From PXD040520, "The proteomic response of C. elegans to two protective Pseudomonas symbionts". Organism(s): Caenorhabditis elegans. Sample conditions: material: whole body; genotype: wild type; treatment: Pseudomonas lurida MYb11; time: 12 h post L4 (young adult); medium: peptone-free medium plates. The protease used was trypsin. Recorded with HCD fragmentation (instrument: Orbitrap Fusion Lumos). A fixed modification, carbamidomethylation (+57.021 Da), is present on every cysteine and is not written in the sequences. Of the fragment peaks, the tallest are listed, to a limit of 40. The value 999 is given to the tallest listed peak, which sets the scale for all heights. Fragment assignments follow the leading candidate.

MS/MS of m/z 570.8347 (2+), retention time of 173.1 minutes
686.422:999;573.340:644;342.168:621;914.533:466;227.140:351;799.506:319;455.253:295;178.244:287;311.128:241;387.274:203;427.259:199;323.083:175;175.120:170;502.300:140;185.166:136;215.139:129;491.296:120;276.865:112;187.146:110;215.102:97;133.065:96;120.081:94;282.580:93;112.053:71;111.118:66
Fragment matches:
175.120 y1
387.274 y3
502.300 y4
573.340 y5
686.422 y6
799.506 y7
914.533 y8
227.140 b2
342.168 b3
455.253 b4
427.259 a4
215.102 internal VD
Best candidate: [+27.9949]-VVDILADVLR, 0.85
Mods: formylation on the N-terminus
Calculated monoisotopic mass: 1139.6550 Da
Precursor error: -0.2 ppm
Bond coverage: 7 of 9
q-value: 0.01
Source protein: Cytochrome b-c1 complex subunit 1, mitochondrial (ucr-1, P98080)
Neutral mass: 1139.655 Da